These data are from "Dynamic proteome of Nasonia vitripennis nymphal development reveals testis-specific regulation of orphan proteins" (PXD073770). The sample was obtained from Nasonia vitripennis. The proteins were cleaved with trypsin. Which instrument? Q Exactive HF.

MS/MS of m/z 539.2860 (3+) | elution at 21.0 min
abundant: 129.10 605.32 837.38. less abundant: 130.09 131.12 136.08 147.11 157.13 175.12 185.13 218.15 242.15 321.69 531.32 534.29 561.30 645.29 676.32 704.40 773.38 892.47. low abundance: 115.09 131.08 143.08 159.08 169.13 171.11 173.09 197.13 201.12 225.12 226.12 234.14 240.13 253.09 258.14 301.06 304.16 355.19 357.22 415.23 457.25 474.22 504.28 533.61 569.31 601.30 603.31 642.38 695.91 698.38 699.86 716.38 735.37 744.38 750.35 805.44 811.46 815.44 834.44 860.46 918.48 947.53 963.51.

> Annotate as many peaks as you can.
147.11: y1 +K; 218.15: y2 +A; 569.31: y5 +HVD; 716.38: y6 +F; 415.23: y7^2 +I; 744.38: y13^2; 258.14: b2 +KE; 699.86: b12^2; 735.37: b13^2 +A; 129.10: y1-H2O; 130.09: y1-NH3; 201.12: y2-NH3; 811.46: y7-H2O; 240.13: b2-H2O; 533.61: p-NH3^3

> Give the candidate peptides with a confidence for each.
KEGTQDKIFHVDAK [99%]
Probably co-isolated: LASTVAGSGVSK, 2+, precursor 538.80. Ions: 185.13: b2; 234.14: y2; 534.29: y6; 605.32: y7; 704.40: y8; 805.44: y9; 892.47: y10; 963.51: y11